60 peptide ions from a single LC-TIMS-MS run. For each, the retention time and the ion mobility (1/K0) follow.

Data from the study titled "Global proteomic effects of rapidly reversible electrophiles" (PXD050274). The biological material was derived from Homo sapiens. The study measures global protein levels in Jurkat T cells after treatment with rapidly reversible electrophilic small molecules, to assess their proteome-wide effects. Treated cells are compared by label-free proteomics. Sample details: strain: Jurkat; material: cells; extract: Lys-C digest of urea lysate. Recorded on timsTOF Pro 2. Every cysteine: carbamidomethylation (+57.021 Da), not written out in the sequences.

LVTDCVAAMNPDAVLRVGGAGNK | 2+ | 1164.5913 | 36.9 min | 1.244
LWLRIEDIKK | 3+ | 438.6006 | 31.3 min | 0.708
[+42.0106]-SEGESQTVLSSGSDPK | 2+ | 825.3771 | 25.4 min | 1.108
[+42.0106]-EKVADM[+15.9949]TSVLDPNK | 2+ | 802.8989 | 32.1 min | 1.056
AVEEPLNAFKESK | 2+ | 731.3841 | 27.4 min | 1.029
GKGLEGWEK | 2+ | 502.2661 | 21.4 min | 0.840
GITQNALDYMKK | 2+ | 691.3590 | 28.6 min | 0.988
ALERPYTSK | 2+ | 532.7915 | 16.6 min | 0.863
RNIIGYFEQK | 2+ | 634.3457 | 30.4 min | 0.935
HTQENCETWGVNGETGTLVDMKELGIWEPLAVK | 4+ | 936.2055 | 44.8 min | 1.093
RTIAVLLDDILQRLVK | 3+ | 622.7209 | 52.1 min | 0.901
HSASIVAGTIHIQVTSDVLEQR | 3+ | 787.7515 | 41.0 min | 1.017
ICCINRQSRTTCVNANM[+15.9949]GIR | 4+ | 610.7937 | 30.4 min | 0.907
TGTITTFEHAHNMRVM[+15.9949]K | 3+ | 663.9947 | 20.5 min | 0.888
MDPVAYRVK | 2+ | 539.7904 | 22.6 min | 0.877
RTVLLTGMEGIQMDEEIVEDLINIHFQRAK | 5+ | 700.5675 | 52.5 min | 0.907
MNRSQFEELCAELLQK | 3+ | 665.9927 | 38.1 min | 0.854
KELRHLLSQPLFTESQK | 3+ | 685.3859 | 28.0 min | 0.860
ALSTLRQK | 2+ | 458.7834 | 15.4 min | 0.796
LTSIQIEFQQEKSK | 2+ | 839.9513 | 29.2 min | 1.105
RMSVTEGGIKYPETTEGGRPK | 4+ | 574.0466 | 22.0 min | 0.874
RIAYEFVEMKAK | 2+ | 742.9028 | 27.0 min | 1.026
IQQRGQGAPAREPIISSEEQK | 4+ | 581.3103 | 19.7 min | 0.880
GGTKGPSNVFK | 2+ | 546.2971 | 18.4 min | 0.866
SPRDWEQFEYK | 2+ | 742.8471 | 29.0 min | 0.978
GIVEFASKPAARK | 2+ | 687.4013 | 21.6 min | 0.967
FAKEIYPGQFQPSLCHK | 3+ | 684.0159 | 29.3 min | 0.886
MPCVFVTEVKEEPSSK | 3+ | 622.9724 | 30.5 min | 0.871
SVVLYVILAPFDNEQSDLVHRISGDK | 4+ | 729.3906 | 48.6 min | 0.917
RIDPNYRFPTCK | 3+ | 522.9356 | 23.8 min | 0.799
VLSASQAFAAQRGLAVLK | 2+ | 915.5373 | 35.0 min | 1.212
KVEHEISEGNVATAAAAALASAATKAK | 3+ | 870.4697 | 35.8 min | 1.122
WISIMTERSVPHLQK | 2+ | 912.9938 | 31.9 min | 1.143
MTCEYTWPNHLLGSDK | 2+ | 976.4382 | 34.2 min | 1.143
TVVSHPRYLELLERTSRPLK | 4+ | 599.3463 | 30.0 min | 0.825
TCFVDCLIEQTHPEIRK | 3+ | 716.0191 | 35.1 min | 0.889
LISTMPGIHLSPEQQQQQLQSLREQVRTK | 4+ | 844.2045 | 33.7 min | 1.007
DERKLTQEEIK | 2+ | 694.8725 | 19.1 min | 0.970
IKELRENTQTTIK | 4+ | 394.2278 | 17.7 min | 0.731
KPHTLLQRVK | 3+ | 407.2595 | 14.8 min | 0.710
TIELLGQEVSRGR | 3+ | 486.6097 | 39.1 min | 0.772
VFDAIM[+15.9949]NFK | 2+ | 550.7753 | 33.1 min | 0.841
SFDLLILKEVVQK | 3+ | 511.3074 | 43.7 min | 0.784
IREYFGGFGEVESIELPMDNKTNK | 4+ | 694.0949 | 39.1 min | 0.922
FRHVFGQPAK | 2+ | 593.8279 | 18.2 min | 0.888
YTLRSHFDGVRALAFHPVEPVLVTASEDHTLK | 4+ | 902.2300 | 36.0 min | 1.088
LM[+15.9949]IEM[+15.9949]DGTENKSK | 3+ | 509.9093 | 18.1 min | 0.776
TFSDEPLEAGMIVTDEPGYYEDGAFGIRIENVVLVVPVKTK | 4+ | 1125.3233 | 49.6 min | 1.183
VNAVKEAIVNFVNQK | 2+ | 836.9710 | 36.0 min | 1.090
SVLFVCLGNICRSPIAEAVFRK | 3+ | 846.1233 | 44.4 min | 1.020
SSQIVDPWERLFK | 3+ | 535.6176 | 40.5 min | 0.756
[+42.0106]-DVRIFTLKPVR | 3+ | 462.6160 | 23.2 min | 0.811
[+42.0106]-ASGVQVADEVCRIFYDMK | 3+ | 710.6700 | 52.0 min | 0.899
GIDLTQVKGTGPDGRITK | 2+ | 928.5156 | 25.7 min | 1.135
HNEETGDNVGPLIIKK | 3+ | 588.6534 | 24.3 min | 0.871
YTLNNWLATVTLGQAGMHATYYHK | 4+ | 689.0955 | 43.0 min | 0.914
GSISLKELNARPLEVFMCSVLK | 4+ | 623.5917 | 47.0 min | 0.855
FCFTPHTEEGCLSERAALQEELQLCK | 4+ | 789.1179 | 36.0 min | 0.983
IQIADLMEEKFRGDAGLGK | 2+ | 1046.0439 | 37.6 min | 1.233
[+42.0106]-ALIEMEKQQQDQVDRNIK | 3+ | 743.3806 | 33.9 min | 0.949